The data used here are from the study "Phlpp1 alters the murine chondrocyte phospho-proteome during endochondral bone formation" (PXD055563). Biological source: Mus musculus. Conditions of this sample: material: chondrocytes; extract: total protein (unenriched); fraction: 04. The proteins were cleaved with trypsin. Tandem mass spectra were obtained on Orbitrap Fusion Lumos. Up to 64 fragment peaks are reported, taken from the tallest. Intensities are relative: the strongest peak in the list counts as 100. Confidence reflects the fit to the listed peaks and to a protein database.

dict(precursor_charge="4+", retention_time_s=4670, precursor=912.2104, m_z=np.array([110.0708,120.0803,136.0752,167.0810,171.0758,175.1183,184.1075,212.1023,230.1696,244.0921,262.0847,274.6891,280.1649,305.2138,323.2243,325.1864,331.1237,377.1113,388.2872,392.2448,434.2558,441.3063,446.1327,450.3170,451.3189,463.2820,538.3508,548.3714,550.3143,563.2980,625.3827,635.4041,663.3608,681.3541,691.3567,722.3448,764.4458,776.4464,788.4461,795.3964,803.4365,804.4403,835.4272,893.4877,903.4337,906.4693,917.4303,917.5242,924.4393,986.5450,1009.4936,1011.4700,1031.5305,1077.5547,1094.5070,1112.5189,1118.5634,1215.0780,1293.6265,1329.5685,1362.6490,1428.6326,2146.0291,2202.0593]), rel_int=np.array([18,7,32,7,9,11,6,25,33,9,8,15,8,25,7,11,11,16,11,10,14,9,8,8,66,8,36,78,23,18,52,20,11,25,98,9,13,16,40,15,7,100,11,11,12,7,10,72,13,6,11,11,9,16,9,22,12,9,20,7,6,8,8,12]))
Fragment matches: 451.3189: y1 +K[TMTpro]; 548.3714: y2 +P; 274.6891: y2++; 635.4041: y3 +S; 764.4458: y4 +E; 893.4877: y5 +E; 392.2448: b1 +[TMTpro]-S; 463.2820: b2 +A; 550.3143: b3 +S; 681.3541: b4 +M; 795.3964: b5 +N; 924.4393: b6 +E; 1011.4700: b7 +S; 1112.5189: b8 +T; 917.4303: b15++; 1009.4936: b17++ +IA; 2146.0291: b18 +Q; 1215.0780: b21++ +GPE; 1094.5070: b8-H2O; 325.1864: int PNL; 331.1237: int NES; 110.0708: imm(H); 305.2138: tag ion
Top candidate: [TMTpro]-SASMNESTPTGITDHIAQGPEPNLEESPK[TMTpro]
ID confidence: high
Mods: a TMTpro tag on the N-terminus and a TMTpro tag on K29
Elemental formula: C142[13C]14H251N37[15N]4O56S
Calculated mass: 3644.8125 Da
Error: -0.0 ppm
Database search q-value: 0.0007
Source protein: OCIA domain-containing protein 1 (Ociad1, Q9CRD0)
Taxon: Mus musculus
Observed mass: 3644.812 Da
Specificity: one end was not made by the enzyme
Residues whose order the peaks leave open: P9-H15, I16-A17, G19-E21, P22-L24